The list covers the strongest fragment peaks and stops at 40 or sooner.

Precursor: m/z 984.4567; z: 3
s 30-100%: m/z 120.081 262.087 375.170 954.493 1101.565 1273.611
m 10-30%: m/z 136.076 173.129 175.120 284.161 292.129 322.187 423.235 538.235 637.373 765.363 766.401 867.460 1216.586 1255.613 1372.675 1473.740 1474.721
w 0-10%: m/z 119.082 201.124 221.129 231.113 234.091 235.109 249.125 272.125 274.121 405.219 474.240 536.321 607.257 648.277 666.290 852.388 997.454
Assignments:
* 120.08 = F immonium
* 136.08 = Y immonium
* 173.13 = int(TV-CO)
* 175.12 = y1
* 201.12 = int(TV)
* 221.13 = int(FT-CO)
* 231.11 = int(FT-H2O)
* 234.09 = a2
* 235.11 = int(SF)
* 249.13 = int(FT)
* 262.09 = b2
* 272.13 = int(VGD)
* 274.12 = int(C[+57.0215]L)
* 292.13 = int(YQ)
* 322.19 = y2
* 375.17 = b3
* 405.22 = y3-H2O
* 423.24 = y3
* 536.32 = y4
* 538.24 = b4
* 637.37 = y5
* 648.28 = b5-H2O
* 666.29 = b5
* 765.36 = b6
* 766.40 = y6
* 852.39 = b7
* 867.46 = y7
* 954.49 = y8
* 997.45 = b8-H2O
* 1101.57 = y9
* 1216.59 = y10
* 1255.61 = y11-H2O
* 1273.61 = y11
* 1372.68 = y12
* 1473.74 = y13
Proposed peptide: TC[+57.0215]LYQVSYGDGSFTVGDFSTETLTFR (prob. 0.99)
Modified residues: carbamidomethylation on C2; Formula: C131H191N31O45S; Theoretical neutral mass: 2950.3331 Da; Mass error: +5.1 ppm; Matched intensity: 93%; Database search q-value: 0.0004; Observed mass: 2950.348 Da; Residues whose order the peaks leave open: T1-C2, Y8-F13

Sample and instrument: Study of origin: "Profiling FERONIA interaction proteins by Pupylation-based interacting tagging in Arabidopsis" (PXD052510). Taxonomy: Arabidopsis thaliana. Anti-FLAG immunoprecipitation of pupylated proteins, SDS-PAGE, in-gel trypsin digestion, C18 tip cleanup; Easy-nLC 1200 C18 42-min gradient, Orbitrap Fusion Lumos DDA, label-free quantification in Proteome Discoverer 2.2. Sample conditions: strain: Col-0; extract: anti-FLAG immunoprecipitation of pupylated proteins. Enzyme: trypsin. Instrument used: Orbitrap Fusion Lumos. Fragmentation used: HCD.